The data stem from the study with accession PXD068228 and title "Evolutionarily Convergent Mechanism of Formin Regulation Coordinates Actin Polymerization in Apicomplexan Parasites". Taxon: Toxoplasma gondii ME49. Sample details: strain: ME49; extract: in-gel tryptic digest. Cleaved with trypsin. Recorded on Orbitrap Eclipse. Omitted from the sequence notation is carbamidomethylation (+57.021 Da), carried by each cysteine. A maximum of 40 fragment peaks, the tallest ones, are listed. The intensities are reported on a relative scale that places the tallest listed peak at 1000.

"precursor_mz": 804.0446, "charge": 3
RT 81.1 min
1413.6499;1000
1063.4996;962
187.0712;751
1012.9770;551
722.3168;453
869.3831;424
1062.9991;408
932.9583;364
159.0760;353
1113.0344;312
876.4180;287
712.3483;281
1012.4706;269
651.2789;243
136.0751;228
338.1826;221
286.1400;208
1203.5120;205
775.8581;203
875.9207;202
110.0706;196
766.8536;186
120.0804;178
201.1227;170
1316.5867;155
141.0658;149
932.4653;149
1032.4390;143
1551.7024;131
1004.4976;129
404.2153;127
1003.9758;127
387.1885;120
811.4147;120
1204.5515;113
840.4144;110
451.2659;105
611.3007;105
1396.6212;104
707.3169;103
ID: GEVTCLSLHPLGNYFASCAADK
Estimated confidence: 99%
Modifications: only the fixed ones
Chemical formula: C104H160N28O34S2
Calculated monoisotopic mass: 2409.1093 Da
Bonds covered: 14 of 21
Organism: Toxoplasma gondii
Neutral mass: 2409.112 Da
Peak annotations:
1413.6499;1000 = y13+
1063.4996;962 = y19++ isotope
187.0712;751 = b2+
1012.9770;551 = y18++ isotope
722.3168;453 = y7+
869.3831;424 = y8+
1062.9991;408 = y19++
932.9583;364 = ?
159.0760;353 = a2+
1113.0344;312 = ?
876.4180;287 = y16++ isotope
712.3483;281 = ?
1012.4706;269 = y18++
651.2789;243 = y6+
136.0751;228 = Y immonium
338.1826;221 = internal-SLH
286.1400;208 = b3+
1203.5120;205 = y11+
775.8581;203 = y14++
875.9207;202 = y16++
110.0706;196 = H immonium
766.8536;186 = y14-H2O++
120.0804;178 = F immonium
201.1227;170 = internal-VT
1316.5867;155 = y12+
141.0658;149 = ?
932.4653;149 = y17++
1032.4390;143 = y9+
1551.7024;131 = ?
1004.4976;129 = ?
404.2153;127 = y4+
1003.9758;127 = ?
387.1885;120 = b4+
811.4147;120 = ?
1204.5515;113 = ?
840.4144;110 = ?
451.2659;105 = internal-LSLH
611.3007;105 = ?
1396.6212;104 = y13-NH3+
707.3169;103 = ?